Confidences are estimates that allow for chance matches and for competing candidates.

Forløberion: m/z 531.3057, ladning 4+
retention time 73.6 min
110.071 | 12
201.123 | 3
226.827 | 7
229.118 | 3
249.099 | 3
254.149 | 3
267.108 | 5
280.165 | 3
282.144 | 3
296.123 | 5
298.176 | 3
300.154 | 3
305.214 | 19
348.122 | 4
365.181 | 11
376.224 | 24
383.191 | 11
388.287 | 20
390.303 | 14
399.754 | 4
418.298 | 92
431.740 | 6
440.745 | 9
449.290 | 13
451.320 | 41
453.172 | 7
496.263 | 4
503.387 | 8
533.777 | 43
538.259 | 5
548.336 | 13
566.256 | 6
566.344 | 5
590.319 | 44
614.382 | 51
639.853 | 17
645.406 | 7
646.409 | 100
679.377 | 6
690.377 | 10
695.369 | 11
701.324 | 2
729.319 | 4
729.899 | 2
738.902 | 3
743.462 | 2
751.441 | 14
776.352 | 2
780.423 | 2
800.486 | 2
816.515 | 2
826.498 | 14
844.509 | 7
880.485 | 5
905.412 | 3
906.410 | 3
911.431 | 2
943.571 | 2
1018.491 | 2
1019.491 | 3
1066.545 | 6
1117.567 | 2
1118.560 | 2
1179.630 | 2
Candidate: (+304.21)-LLDPTVIGEEHYK(+304.21)
Confidence: 99%
Could also be: none
Modified residues: a TMTpro tag on the N-terminus and a TMTpro tag on K13
Molecular formula: C85[13C]14H158N18[15N]4O28
Calculated mass: 2121.1967 Da
Matched intensity: 79%
Bonds covered: 10 of 12
From protein: ATP synthase subunit beta (atpD, Q6MGM7)
Protein's organism: Bdellovibrio bacteriovorus
Observed mass: 2121.194 Da
Order not fixed by the main ion series: L2-D3, G8-E9
Fragment annotation:
m/z 646.41: b3
m/z 418.30: b1
m/z 614.38: y2
m/z 590.32: y7++
m/z 533.78: y6++
m/z 451.32: y1
m/z 376.22: y3++
m/z 305.21: whole tag
m/z 639.85: y8++
m/z 826.50: b5-H2O
m/z 751.44: y3
m/z 390.30: a1
m/z 110.07: imm(H)
m/z 690.38: y9++
m/z 440.75: y4++
m/z 503.39: a2
m/z 844.51: b5
m/z 453.17: internal GEEH
m/z 1066.55: y6
m/z 431.74: y4-H2O++
m/z 267.11: internal EH
m/z 880.49: y4
m/z 496.26: y5-H2O++
m/z 280.17: internal PTV-H2O
m/z 201.12: internal TV
m/z 298.18: internal PTV
m/z 300.15: internal IGE
m/z 249.10: internal EH-H2O
m/z 282.14: internal IGE-H2O
m/z 738.90: y10++
m/z 229.12: internal LD
m/z 816.52: a5
m/z 1179.63: y7
m/z 943.57: b6
m/z 729.90: y10-H2O++
m/z 743.46: b4

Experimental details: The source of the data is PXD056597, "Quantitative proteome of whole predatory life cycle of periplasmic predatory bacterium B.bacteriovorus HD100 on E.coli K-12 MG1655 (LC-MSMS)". Sampled organism(s): Bdellovibrio bacteriovorus HD100. Experimental condition: strain: HD100 and K-12 MG1655; material: cell pellet; genotype: wild type; medium: Ca/HEPES buffer. Proteins were cut into peptides with trypsin. Instrument: Orbitrap Fusion Lumos.